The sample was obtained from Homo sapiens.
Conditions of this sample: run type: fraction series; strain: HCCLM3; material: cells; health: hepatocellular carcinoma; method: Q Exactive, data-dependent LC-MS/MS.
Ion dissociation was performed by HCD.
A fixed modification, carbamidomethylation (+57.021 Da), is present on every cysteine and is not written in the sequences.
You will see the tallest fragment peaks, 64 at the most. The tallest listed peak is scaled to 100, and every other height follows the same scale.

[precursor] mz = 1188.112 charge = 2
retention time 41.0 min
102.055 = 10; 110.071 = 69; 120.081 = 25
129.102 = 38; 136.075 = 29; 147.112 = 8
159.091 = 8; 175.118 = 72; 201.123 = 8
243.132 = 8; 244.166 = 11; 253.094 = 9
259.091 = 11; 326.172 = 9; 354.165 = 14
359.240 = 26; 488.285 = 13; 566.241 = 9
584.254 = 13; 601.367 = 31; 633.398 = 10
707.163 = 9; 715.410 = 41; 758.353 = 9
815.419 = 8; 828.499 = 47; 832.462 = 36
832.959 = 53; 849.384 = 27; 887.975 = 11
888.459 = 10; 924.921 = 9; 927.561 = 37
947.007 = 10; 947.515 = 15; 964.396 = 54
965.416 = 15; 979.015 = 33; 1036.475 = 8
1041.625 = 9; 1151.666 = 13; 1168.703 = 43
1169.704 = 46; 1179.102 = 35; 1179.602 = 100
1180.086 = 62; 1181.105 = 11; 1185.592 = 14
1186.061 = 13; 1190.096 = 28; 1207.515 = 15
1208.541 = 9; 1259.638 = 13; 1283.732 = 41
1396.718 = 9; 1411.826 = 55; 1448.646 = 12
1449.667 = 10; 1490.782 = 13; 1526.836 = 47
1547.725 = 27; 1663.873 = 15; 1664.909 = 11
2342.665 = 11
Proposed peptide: (-17.03)-QLEETQHDKDQLVLNIEALR [0.99]
Molecular formula: C102H167N29O36
Intensity explained: 69%
Source protein: Liprin-alpha-1 (PPFIA1, Q13136)
Taxon: Homo sapiens
Observed mass: 2374.209 Da
Labelled peaks: 102.055 -> E immonium; 110.071 -> H immonium; 175.118 -> y1; 243.132 -> internal LE; 253.094 -> internal HD; 259.091 -> internal EE; 326.172 -> a3; 354.165 -> b3; 359.240 -> y3; 488.285 -> y4; 566.241 -> b5-18; 584.254 -> b5; 601.367 -> y5; 715.410 -> y6; 828.499 -> y7; 832.462 -> y14^2; 832.959 -> y14^2 isotope; 849.384 -> b7; 887.975 -> y15-17^2; 927.561 -> y8; 947.007 -> y16^2; 947.515 -> y16^2 isotope; 964.396 -> b8; 1151.666 -> y10-17; 1168.703 -> y10; 1169.704 -> y10 isotope; 1179.102 -> precursor-18^2; 1179.602 -> precursor-17^2; 1207.515 -> b10; 1283.732 -> y11; 1411.826 -> y12; 1448.646 -> b12; 1526.836 -> y13; 1547.725 -> b13